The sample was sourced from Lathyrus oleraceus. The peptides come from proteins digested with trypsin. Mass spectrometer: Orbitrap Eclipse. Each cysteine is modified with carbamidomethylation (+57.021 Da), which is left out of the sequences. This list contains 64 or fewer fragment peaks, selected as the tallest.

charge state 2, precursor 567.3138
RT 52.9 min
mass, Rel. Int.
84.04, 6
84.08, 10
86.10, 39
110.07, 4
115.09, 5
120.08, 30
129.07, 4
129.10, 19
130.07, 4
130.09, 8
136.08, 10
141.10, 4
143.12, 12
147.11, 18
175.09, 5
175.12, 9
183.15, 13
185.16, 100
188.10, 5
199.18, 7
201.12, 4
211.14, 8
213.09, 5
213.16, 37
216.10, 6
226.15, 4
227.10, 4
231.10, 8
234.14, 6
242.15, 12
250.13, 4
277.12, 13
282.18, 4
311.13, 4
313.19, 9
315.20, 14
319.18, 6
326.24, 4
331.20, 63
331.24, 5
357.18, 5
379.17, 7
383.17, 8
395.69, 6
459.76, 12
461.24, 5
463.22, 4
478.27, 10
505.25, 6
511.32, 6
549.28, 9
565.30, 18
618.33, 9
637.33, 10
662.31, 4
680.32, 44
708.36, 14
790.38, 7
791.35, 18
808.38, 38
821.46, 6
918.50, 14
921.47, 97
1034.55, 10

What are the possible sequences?
VILQDSFPSK - almost certain, 99%

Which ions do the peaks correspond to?
ion	m/z
imm. Q-NH3	84.04
imm. K-NH3	84.08
imm. L/I	86.10
imm. F	120.08
y1-H2O+	129.10
y1-NH3+	130.09
y1+	147.11
a2+	185.16
b2+	213.16
y2+	234.14
internal LQ	242.15
y3-H2O+	313.19
b3+	326.24
y3+	331.20
y7-H2O++	395.69
y8++	461.24
y4+	478.27
y5+	565.30
y6-H2O+	662.31
y6+	680.32
y7-H2O+	790.38
y7-NH3+	791.35
y7+	808.38
y8+	921.47
y9+	1034.55

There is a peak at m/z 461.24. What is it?
The peak at m/z 461.24 is y8++: the last 8 residues (LQDSFPSK), charge 2+.

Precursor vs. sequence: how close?
Error +0.2 ppm vs. calculated m/z 567.3137.

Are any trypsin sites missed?
Zero.

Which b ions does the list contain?
b2 and b3.